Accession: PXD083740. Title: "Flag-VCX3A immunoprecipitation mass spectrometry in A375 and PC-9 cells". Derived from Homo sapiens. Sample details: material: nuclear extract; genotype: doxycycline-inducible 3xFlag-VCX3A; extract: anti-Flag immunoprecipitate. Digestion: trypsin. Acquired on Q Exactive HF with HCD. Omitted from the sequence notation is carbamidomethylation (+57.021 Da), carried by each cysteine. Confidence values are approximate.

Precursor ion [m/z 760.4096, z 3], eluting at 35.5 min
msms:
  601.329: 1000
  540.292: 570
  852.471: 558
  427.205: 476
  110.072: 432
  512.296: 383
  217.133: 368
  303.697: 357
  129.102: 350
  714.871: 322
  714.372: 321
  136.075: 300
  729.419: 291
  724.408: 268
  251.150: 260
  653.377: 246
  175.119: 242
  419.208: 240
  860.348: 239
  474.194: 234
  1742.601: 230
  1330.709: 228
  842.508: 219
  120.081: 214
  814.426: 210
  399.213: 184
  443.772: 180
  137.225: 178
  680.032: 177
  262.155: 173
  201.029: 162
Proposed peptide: FAAHLIAGAPSEGSGALKPELSR - 0.99
PTMs: none; Elemental formula: C101H163N29O31; Theoretical neutral mass: 2278.2070 Da; Precursor mass error: -0.0 ppm; Explained intensity: 66%; Backbone bonds with an ion: 11 of 22; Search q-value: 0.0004; Protein match: Nucleolar complex protein 3 homolog (NOC3L, Q8WTT2); Residues: 707-729; Species: Homo sapiens; Observed mass: 2278.207 Da
Peak identities:
110.072 → immonium H
120.081 → immonium F
175.119 → y1
251.150 → internal HL
262.155 → y2
399.213 → a4
427.205 → b4
512.296 → a5
540.292 → b5
601.329 → y5
653.377 → b6
714.372 → y14^2
714.871 → y14^2 isotope
724.408 → b7
729.419 → y6
842.508 → y7
852.471 → b9
1330.709 → y13